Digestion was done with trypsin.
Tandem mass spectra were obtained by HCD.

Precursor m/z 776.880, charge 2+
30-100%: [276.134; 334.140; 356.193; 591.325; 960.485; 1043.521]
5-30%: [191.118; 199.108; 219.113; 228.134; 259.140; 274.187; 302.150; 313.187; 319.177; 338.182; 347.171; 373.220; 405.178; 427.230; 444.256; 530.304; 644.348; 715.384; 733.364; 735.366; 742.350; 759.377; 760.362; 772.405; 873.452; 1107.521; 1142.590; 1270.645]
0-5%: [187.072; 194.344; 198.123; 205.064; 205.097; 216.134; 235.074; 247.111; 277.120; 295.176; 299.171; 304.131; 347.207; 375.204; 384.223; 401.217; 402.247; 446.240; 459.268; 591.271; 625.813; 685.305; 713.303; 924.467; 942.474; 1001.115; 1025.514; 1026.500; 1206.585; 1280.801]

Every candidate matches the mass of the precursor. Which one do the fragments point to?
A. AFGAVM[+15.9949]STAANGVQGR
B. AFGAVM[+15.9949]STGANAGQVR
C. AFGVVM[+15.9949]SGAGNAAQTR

It is B, AFGAVM[+15.9949]STGANAGQVR.

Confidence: 99%
Interpreted peaks: y2 (274.187); y3 (402.247); y4 (459.268); y5 (530.304); y6 (644.348); y7 (715.384); y8 (772.405); y9 (873.452); y10 (960.485); y11 (1107.521); y12 (1206.585); b2 (219.113); b3 (276.134); b4 (347.171); b5 (446.240); y10-H2O (942.474); y11-CH4SO (1043.521); y12-CH4SO (1142.590); y14-CH4SO (1270.645); a2 (191.118); a4 (319.177); int. GAV (228.134); int. AGQV (356.193); int. FGAV (375.204); int. AVM[+15.9949]S (405.178)